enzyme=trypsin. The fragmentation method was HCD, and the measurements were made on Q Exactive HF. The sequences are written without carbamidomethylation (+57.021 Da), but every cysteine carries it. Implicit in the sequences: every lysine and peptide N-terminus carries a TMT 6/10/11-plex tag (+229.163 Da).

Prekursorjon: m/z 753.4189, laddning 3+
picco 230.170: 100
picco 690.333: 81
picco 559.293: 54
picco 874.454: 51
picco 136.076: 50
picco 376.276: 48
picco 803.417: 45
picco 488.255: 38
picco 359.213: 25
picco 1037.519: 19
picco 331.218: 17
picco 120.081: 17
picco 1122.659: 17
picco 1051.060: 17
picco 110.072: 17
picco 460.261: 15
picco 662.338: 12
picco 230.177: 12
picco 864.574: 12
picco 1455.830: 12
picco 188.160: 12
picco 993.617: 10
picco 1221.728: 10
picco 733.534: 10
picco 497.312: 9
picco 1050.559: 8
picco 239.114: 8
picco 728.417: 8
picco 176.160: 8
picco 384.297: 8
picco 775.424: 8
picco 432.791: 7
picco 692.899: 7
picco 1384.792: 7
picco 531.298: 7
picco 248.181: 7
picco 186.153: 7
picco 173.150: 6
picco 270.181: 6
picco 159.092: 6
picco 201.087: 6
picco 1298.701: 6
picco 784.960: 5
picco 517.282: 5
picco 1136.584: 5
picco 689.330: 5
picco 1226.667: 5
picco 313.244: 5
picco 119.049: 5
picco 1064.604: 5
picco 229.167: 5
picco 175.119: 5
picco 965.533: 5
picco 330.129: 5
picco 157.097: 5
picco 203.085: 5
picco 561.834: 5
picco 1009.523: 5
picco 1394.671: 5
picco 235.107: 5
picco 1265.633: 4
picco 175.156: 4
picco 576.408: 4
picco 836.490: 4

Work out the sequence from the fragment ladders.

Neutral precursor mass: 2257.235 Da, from m/z 753.4189 at charge 3+.

y series, read from the C-terminus, starting from water plus a proton (19.018):
y1 376.276: +357.258 = K(+229.16)
y2 733.534: +357.258 = K(+229.16)
y3 864.574: +131.040 = M
y4 993.617: +129.043 = E
y5 1122.659: +129.042 = E
y6 1221.728: +99.069 = V
y7 1384.792: +163.064 = Y
y8 1455.830: +71.038 = A
Spacing between the final y ion and MH+: 802.41 = residues left unassigned

The b ions, taken from the N-terminus, build up from a proton (1.007):
b1 359.213: +358.206 = E with the terminal +229.16
b2 488.255: +129.042 = E
b3 559.293: +71.038 = A
b4 690.333: +131.040 = M
b5 803.417: +113.084 = L/I
b6 874.454: +71.037 = A
b7 1037.519: +163.065 = Y
b8 1136.584: +99.065 = V
b9 1265.633: +129.049 = E
b10 1394.671: +129.038 = E
Delta (MH+ - H2O - last b): 845.56 = residues left unassigned

The matching sequence is EEAMIAYVEEMKK, which has a calculated mass of 2257.231 Da. Telling L from I takes more than these masses.

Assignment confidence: confident
Explained peaks: 376.28 [y1], 733.53 [y2], 864.57 [y3], 432.79 [y3^2+], 993.62 [y4], 497.31 [y4^2+], 1122.66 [y5], 561.83 [y5^2+], 1221.73 [y6], 1384.79 [y7], 692.90 [y7^2+], 1455.83 [y8], 728.42 [y8^2+], 784.96 [y9^2+], 359.21 [b1], 488.26 [b2], 559.29 [b3], 690.33 [b4], 803.42 [b5], 874.45 [b6], 1037.52 [b7], 1136.58 [b8], 1265.63 [b9], 1394.67 [b10], 331.22 [a1], 460.26 [a2], 531.30 [a3], 662.34 [a4], 775.42 [a5], 1009.52 [a7], 201.09 [internal-EA], 203.09 [internal-AM], 235.11 [internal-AY], 136.08 [Y immonium], 230.17 [intact tag]